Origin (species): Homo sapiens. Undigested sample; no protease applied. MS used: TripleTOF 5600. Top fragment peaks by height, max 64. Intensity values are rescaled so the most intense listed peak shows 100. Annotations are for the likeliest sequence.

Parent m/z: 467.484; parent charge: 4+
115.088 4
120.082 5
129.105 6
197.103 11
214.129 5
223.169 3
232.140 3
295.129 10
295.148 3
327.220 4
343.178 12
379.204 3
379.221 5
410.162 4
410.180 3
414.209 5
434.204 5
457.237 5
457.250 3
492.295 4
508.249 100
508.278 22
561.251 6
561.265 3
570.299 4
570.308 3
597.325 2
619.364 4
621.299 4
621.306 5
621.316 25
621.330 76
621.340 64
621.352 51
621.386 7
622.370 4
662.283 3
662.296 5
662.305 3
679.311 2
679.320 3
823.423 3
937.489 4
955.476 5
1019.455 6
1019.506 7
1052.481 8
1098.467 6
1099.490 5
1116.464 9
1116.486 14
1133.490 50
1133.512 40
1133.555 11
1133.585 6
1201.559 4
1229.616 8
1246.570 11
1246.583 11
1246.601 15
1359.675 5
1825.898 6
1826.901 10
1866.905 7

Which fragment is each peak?
- 295.129: y2 +FE
- 508.249: y4 +GR
- 621.340: y5 +L
- 343.178: b3 +GER
- 414.209: b4 +A
- 561.251: b5 +M(ox)
- 662.296: b6 +T
- 1019.455: b9 +KDN
- 1133.490: b10 +N
- 1246.583: b11 +L
- 1359.675: b12 +L
- 434.204: y3-NH3
- 1116.464: b10-NH3
- 1866.905: precursor
- 120.082: immonium F

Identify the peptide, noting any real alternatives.
GERAM(ox)TKDNNLLGRFE
Chance of being right: 98%

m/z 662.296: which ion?
The ion b6 accounts for m/z 662.296: the first 6 residues (GERAMT), charge 1+.

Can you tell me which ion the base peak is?
The ion y4 gives the peak at m/z 508.249; it corresponds to the last 4 residues (GRFE), charge 1+.

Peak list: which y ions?
y2, y4 and y5.